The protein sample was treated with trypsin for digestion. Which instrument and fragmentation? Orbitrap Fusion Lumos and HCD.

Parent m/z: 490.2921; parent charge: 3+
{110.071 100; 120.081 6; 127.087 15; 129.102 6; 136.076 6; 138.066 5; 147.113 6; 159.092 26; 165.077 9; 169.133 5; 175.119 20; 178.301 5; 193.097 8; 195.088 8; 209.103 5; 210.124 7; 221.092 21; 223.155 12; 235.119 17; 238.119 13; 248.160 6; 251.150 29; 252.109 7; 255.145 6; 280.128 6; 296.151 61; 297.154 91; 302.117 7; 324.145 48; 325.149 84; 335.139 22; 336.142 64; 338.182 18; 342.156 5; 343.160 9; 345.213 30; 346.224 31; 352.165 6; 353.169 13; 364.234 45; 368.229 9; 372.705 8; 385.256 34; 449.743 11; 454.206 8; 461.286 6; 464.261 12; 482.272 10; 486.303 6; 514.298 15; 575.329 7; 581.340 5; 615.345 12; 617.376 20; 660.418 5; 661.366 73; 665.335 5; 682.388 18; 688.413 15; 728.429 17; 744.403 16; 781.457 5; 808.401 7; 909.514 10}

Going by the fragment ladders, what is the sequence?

Neutral mass 1467.854 Da (precursor m/z 490.2921, 3+).

y series from the C-terminal end, starting value H2O + H+ (19.018):
y1 147.113: +128.095 = K
y2 248.160: +101.047 = T
y3 345.213: +97.053 = P
y4 482.272: +137.059 = H
y5 581.340: +99.068 = V
y6 682.388: +101.048 = T
y7 781.457: +99.069 = V
y 909.514: +128.057 = a gap consistent with Q, or A + G
From the end of the y ladder to the whole peptide (MH+): 559.35 = a stretch that the mass alone does not identify

b ions, from the N-terminus, starting at a proton (1.007):
b2 251.150: +250.143 = a gap consistent with H + L/I
b3 364.234: +113.084 = L/I
b4 461.286: +97.052 = P
b 617.376: +156.090 = a gap consistent with R, or G + V
b 688.413: +71.037 = A

Across the two ladders, b 461.286 to the complement of y 909.514: 99.07 = V
Across the two ladders, b 617.376 to the complement of y 909.514: 57.02 = G

Together the steps give <gap 250.143>LPVGAVTVHPTK, with each open stretch written as its mass. Any L could be I.

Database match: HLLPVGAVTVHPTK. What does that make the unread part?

250.143 Da is HL, whose residues add up to 250.143.
The peptide's calculated mass is 1467.856 Da.

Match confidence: confident, 99%
Annotated peaks:
110.071,imm H
129.102,y1-H2O
147.113,y1
223.155,a2
248.160,y2
251.150,b2
338.182,int TVH
345.213,y3
346.224,b3-H2O
364.234,b3
461.286,b4
464.261,y4-H2O
482.272,y4
581.340,y5
617.376,b6
660.418,a7
682.388,y6
688.413,b7
781.457,y7
909.514,y9